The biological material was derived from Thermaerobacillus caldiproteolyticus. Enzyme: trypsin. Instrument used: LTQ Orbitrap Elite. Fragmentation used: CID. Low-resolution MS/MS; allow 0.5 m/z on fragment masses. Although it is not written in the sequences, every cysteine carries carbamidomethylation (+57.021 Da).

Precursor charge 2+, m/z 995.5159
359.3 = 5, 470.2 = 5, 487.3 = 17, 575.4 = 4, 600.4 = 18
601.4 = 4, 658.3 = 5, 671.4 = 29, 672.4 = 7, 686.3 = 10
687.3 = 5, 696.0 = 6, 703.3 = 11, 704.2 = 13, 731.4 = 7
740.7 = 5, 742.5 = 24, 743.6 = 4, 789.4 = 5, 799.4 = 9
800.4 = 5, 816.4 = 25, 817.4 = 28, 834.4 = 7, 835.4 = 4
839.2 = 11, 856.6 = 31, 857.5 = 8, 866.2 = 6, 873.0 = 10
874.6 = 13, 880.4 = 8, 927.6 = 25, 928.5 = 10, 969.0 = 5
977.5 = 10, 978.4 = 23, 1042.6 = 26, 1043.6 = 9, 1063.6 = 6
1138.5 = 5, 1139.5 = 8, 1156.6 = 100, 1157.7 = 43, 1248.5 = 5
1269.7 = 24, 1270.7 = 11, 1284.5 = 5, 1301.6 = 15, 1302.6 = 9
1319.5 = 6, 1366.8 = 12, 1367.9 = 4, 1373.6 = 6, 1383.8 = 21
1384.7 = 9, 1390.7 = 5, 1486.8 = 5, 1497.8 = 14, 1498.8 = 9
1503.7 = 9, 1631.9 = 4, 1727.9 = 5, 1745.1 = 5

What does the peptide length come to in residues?
A total of 18 residues.

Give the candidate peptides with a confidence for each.
ELSYNNINDANAALQIVK (99%)

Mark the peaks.
| m/z | ion |
|---|---|
| 359.3 | y3 |
| 487.3 | y4 |
| 600.4 | y5 |
| 671.4 | y6 |
| 742.5 | y7 |
| 856.6 | y8 |
| 927.6 | y9 |
| 1042.6 | y10 |
| 1156.6 | y11 |
| 1269.7 | y12 |
| 1383.8 | y13 |
| 1497.8 | y14 |
| 874.6 | y16^2 |
| 834.4 | b7 |
| 1063.6 | b9 |
| 1248.5 | b11 |
| 1319.5 | b12 |
| 1390.7 | b13 |
| 1503.7 | b14 |
| 1631.9 | b15 |
| 470.2 | y4-NH3 |
| 1138.5 | y11-H2O |
| 1139.5 | y11-NH3 |
| 1366.8 | y13-NH3 |
| 703.3 | b6-H2O |
| 704.2 | b6-NH3 |
| 816.4 | b7-H2O |
| 817.4 | b7-NH3 |
| 1301.6 | b12-H2O |
| 1373.6 | b13-NH3 |
| 1486.8 | b14-NH3 |
| 1727.9 | b16-NH3 |
| 601.4 | y5 iso1 |
| 672.4 | y6 iso1 |
| 743.6 | y7 iso1 |
| 835.4 | b7 iso1 |
| 857.5 | y8 iso1 |
| 928.5 | y9 iso1 |
| 1043.6 | y10 iso1 |
| 1157.7 | y11 iso1 |
| 1270.7 | y12 iso1 |
| 1367.9 | y13-NH3 iso1 |
| 1384.7 | y13 iso1 |
| 1498.8 | y14 iso1 |

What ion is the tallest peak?
The ion at m/z 1156.6 is y11, corresponding to the last 11 residues (NDANAALQIVK), charge 1+.